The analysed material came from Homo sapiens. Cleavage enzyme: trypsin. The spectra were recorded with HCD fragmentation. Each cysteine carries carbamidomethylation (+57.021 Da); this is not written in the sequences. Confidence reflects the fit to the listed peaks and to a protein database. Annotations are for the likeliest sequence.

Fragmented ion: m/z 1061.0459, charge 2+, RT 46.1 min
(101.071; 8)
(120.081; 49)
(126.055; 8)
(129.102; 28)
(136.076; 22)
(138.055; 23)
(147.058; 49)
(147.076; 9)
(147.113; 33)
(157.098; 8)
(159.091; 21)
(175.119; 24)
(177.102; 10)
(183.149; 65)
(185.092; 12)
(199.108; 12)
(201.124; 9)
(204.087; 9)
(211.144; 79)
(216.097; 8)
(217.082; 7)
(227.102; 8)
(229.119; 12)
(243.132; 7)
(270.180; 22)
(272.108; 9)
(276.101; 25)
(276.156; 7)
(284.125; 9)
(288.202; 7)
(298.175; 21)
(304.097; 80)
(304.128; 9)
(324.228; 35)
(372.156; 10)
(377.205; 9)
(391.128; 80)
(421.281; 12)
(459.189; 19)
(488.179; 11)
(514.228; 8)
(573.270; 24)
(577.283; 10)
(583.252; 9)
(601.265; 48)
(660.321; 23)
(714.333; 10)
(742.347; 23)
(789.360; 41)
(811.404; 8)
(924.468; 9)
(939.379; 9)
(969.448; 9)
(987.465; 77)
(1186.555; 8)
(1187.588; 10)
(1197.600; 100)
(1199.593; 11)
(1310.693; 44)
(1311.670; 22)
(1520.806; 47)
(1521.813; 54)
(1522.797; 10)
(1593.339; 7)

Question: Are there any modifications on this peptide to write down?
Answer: Yes, list carbamylation on the N-terminus.

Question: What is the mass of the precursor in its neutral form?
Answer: The value is 2120.077 Da, the product of (m/z − 1.00728) and 2.

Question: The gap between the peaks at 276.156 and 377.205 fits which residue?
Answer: The interval measures 101.049 and matches threonine (T), residue mass 101.048.

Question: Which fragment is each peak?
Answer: 129.10 y1-H2O | 147.06 a1 | 147.11 y1 | 157.10 internal SP-CO | 183.15 internal PI-CO | 185.09 internal SP | 199.11 internal PT | 211.14 internal PI | 217.08 internal ES | 276.10 a2 | 276.16 y2 | 284.13 internal PDA | 298.18 internal SPI | 304.10 b2 | 324.23 internal IPI | 377.21 y3 | 391.13 b3 | 421.28 internal PIPI | 488.18 b4 | 573.27 a5 | 577.28 y5 | 583.25 b5-H2O | 601.27 b5 | 789.36 y7 | 811.40 b7 | 969.45 y9-H2O | 987.47 y9 | 1197.60 y11 | 1310.69 y12

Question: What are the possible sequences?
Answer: (carb)-MESPIPILPLPTPDAETEK, probability 0.99

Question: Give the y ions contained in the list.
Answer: y1, y2, y3, y5, y7, y9, y11 and y12.

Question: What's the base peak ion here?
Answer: m/z 1197.600 is labelled y11, which refers to the last 11 residues (PLPTPDAETEK), charge 1+.

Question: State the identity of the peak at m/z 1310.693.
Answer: m/z 1310.693 is labelled y12, which refers to the last 12 residues (LPLPTPDAETEK), charge 1+.

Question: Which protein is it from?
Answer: Septin-5 (SEPTIN5, Q99719), residues 325 to 343.